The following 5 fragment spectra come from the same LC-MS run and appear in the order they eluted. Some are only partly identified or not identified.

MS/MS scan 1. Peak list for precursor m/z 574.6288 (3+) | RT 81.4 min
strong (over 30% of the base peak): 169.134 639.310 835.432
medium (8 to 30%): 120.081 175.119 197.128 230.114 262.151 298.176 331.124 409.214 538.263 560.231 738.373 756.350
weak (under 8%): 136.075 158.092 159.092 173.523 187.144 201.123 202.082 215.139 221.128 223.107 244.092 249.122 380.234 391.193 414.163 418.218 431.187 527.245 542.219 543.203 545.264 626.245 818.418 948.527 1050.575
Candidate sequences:
- TQSNEITIPVTFESR (prob. 99%)
Error: +0.8 ppm
Source protein: Heat shock protein beta-1 (HSPB1, P04792)
Protein's organism: Homo sapiens
Order not fixed by the main ion series: T1-Q2, S3-N4, I6-I8
Explained peaks: [(120.08, "F immonium"), (158.09, "y1-NH3"), (169.13, "internal PV-CO"), (175.12, "y1"), (187.14, "internal IT-CO"), (197.13, "internal PV"), (201.12, "internal VT"), (202.08, "internal SN"), (215.14, "internal IT"), (221.13, "internal TF-CO"), (230.11, "b2"), (244.09, "internal NE"), (249.12, "internal TF"), (262.15, "y2"), (298.18, "internal PVT"), (331.12, "internal SNE"), (391.19, "y3"), (409.21, "y7-H2O^2"), (414.16, "b4-NH3"), (418.22, "y7^2"), (431.19, "b4"), (538.26, "y4"), (542.22, "b5-H2O"), (543.20, "b5-NH3"), (560.23, "b5"), (639.31, "y5"), (738.37, "y6"), (756.35, "b7-H2O"), (835.43, "y7")]

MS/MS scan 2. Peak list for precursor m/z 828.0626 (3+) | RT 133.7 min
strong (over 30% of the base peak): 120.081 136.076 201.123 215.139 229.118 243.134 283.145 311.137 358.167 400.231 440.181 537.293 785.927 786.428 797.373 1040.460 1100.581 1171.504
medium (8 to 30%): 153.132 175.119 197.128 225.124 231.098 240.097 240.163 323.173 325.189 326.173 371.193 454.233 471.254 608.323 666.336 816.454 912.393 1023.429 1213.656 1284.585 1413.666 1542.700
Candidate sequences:
- VEELEQLTQQLMQDMEHPQR (prob. 99%)
Error: +1.3 ppm
Source protein: Zyxin (ZYX, Q15942)
Protein's organism: Homo sapiens
Order not fixed by the main ion series: V1-E2, L4-Q10, P18-Q19
Explained peaks: [(175.12, "y1"), (197.13, "internal LT-H2O"), (201.12, "a2"), (215.14, "internal LT"), (225.12, "internal EL-H2O"), (229.12, "b2"), (243.13, "internal EL"), (358.17, "b3"), (371.19, "internal LEQ"), (400.23, "y3"), (471.25, "internal QLTQ"), (537.29, "y4"), (666.34, "y5"), (797.37, "y6"), (912.39, "y7"), (1023.43, "y8-NH3"), (1040.46, "y8"), (1171.50, "y9"), (1284.59, "y10")]

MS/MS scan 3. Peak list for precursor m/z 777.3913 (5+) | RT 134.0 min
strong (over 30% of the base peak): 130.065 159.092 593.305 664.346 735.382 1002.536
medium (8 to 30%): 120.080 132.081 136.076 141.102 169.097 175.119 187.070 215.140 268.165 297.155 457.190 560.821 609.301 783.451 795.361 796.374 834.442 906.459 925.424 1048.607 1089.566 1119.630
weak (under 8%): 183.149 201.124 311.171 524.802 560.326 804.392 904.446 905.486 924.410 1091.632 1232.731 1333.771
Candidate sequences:
- EEWSQWLGGSSWPGYVRPLPPAAIESPAVAAPAYSR (prob. 60%)
- other (prob. 40%)
Explained peaks: [(136.08, "Y immonium"), (141.10, "internal PA-CO"), (159.09, "W immonium"), (169.10, "internal PA"), (175.12, "y1"), (268.17, "internal PAV"), (297.16, "y5^2"), (311.17, "internal AAPA"), (593.31, "y5"), (664.35, "y6"), (735.38, "y7"), (834.44, "y8"), (905.49, "y9"), (1002.54, "y10"), (1089.57, "y11")]

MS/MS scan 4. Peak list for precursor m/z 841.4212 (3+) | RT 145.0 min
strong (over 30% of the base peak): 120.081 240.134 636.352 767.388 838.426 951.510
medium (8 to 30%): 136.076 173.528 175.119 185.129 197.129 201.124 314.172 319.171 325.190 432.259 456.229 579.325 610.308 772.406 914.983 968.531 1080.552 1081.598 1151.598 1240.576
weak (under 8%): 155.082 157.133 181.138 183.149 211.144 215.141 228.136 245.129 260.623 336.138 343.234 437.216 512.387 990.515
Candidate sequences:
- GTVLSQEEVEGELAELAMGFLGSR (prob. 90%)
Error: +1.9 ppm
Source protein: Protein phosphatase 1F (PPM1F, P49593)
Protein's organism: Homo sapiens
Order not fixed by the main ion series: G1-L13, G22-S23
Explained peaks: [(120.08, "F immonium"), (157.13, "internal LA-CO"), (175.12, "y1"), (185.13, "internal LA"), (201.12, "internal TV"), (240.13, "b3-H2O"), (314.17, "internal ELA"), (319.17, "y3"), (336.14, "internal MGF"), (432.26, "y4"), (579.33, "y5"), (636.35, "y6"), (767.39, "y7"), (838.43, "y8"), (951.51, "y9"), (1080.55, "y10"), (1151.60, "y11"), (1240.58, "b12-H2O")]

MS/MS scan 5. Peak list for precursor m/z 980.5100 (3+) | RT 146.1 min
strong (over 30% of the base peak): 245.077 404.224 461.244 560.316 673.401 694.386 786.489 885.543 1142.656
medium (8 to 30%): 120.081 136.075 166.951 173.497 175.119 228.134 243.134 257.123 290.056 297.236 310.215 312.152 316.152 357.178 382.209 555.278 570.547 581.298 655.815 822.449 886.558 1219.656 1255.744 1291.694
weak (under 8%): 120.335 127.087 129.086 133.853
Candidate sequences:
- GPVQQALQSAEMSLDEIEQVILVGGATR (prob. 90%)
Error: +0.4 ppm
Source protein: Hypoxia up-regulated protein 1 (HYOU1, Q9Y4L1)
Protein's organism: Homo sapiens
Order not fixed by the main ion series: G1-Q4, Q5-A6, S9-E16, E18-Q19, G25-T27
Explained peaks: [(127.09, "a2"), (175.12, "y1"), (228.13, "internal VQ"), (243.13, "internal EI"), (245.08, "internal DE"), (257.12, "internal QQ"), (316.15, "internal SLD"), (357.18, "internal EQV"), (382.21, "b4"), (404.22, "y4"), (461.24, "y5"), (560.32, "y6"), (581.30, "b6"), (673.40, "y7"), (694.39, "b7"), (786.49, "y8"), (822.45, "b8"), (885.54, "y9"), (1142.66, "y11"), (1255.74, "y12")]

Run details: This sample is of Homo sapiens origin. Conditions of this sample: strain: HCA2-hTert; material: primary fibroblasts; genotype: ATG5 knockout; treatment: heavy SILAC labeling (13C6 Arg, 13C6 Lys); time: 2 days of labeling; medium: SILAC MEM with 15% dialyzed FBS; setting: confluent quiescent culture. Dissociation method: HCD.